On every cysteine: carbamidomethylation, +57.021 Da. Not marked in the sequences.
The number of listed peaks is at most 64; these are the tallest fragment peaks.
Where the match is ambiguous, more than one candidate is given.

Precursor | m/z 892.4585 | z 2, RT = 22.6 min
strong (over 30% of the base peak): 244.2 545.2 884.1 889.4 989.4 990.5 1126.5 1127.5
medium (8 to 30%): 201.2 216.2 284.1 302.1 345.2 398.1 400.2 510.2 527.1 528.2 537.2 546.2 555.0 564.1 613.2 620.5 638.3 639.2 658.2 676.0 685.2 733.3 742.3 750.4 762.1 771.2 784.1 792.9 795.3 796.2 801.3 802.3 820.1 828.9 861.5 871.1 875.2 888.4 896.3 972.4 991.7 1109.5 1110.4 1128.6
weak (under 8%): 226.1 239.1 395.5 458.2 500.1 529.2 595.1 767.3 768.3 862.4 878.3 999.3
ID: SLTNELHTSYTHRPK (prob. 99%)
Modifications: none; Chemical formula: C77H122N24O25; Bonds covered: 10 of 14; Source protein: Asparagine synthetase [glutamine-hydrolyzing] 2 (asnH, P42113); Protein's organism: Bacillus subtilis; Neutral mass: 1782.902 Da
Fragment matches: 226.1: y(2)-H2O+, 244.2: y(2)+, 284.1: b(3)-H2O+, 302.1: b(3)+, 398.1: b(4)-H2O+, 400.2: y(3)+, 527.1: b(5)-H2O+, 528.2: b(5)-NH3+, 537.2: y(4)+, 545.2: b(5)+, 620.5: y(10)++, 638.3: y(5)+, 658.2: b(6)+, 767.3: a(7)+, 795.3: b(7)+, 801.3: y(6)+, 878.3: b(8)-H2O+, 888.4: y(7)+, 896.3: b(8)+, 989.4: y(8)+, 1109.5: y(9)-NH3+, 1110.4: y(9)-NH3+ isotope, 1126.5: y(9)+

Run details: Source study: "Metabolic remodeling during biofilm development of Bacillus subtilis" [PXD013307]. In terms of species, the sample is from Bacillus subtilis subsp. subtilis NCIB 3610 = ATCC 6051 = DSM 10. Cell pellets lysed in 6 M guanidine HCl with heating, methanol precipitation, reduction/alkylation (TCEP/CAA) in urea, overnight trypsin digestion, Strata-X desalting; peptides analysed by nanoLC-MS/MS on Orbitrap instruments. Recorded for this sample: strain: NCIB 3610; material: pellicle biofilm cells; time: 28 h. The digestion used trypsin. Acquired with HCD fragmentation. Fragment masses are of low resolution, good to about 0.5 m/z.